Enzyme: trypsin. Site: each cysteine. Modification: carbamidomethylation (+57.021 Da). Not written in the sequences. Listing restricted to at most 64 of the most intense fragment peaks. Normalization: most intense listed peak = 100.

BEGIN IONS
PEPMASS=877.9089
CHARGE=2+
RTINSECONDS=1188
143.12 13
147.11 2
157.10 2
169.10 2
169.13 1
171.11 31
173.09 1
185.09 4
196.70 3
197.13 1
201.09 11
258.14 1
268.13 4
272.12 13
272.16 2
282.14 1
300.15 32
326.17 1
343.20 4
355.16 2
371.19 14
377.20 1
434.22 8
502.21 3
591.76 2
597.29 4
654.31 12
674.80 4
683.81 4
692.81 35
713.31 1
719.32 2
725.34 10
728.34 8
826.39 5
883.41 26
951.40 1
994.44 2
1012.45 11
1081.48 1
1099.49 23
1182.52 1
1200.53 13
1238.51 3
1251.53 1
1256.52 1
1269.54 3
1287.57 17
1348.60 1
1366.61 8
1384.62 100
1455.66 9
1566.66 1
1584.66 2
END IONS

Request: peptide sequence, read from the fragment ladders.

Precursor (2+) at m/z 877.9089: neutral mass 1753.803 Da.

We read the y series from the C-terminus, starting from water plus a proton (19.018):
y1 147.11: +128.09 = K
y3 377.20: +230.09 = perhaps E + T, or M + V (order unknown)
y4 434.22: +57.02 = G
y5 597.29: +163.07 = Y
y6 654.31: +57.02 = G
y7 725.34: +71.03 = A
y8 826.39: +101.05 = T
y9 883.41: +57.02 = G
y10 1012.45: +129.04 = E
y11 1099.49: +87.04 = S
y12 1200.53: +101.04 = T
y13 1287.57: +87.04 = S
y14 1384.62: +97.05 = P
y15 1455.66: +71.04 = A
From the final y ion to the full peptide (MH+): 299.15 = perhaps L/I + W (order unknown)

Stepping through the b ions from the N-terminus, beginning from a proton (1.007):
b2 171.11: +170.10 = perhaps A + V, or G + L/I (order unknown)
b3 300.15: +129.04 = E
b4 371.19: +71.04 = A

Reading, N- to C-terminus: (170.10 Da)EAPSTSEGTAGYG(230.09 Da)K (unresolved stretches are given as masses).

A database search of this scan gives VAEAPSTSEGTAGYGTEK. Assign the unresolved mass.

VA accounts for the 170.10 gap (calc. 170.106).
TE accounts for the 230.09 gap (calc. 230.090).
Peptide mass: 1753.801 Da (calculated).

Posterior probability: 0.99
Fragment annotation:
1384.62,y14
692.81,y14++
300.15,b3
171.11,b2
883.41,y9
1099.49,y11
1287.57,y13
371.19,b4
143.12,a2
1200.53,y12
272.12,internal AEA
654.31,y6
1012.45,y10
201.09,internal AE
725.34,y7
1455.66,y15
1366.61,y14-H2O
434.22,y4
728.34,y15++
826.39,y8
597.29,y5
343.20,a4
683.81,y14-H2O++
185.09,internal PS
502.21,internal PSTSE
147.11,y1
994.44,y10-H2O
272.16,a3
591.76,y12-H2O++
157.10,internal PS-CO
169.10,internal AP
719.32,y15-H2O++
1182.52,y12-H2O
258.14,y2-H2O
173.09,internal TA
377.20,y3
282.14,b3-H2O
1081.48,y11-H2O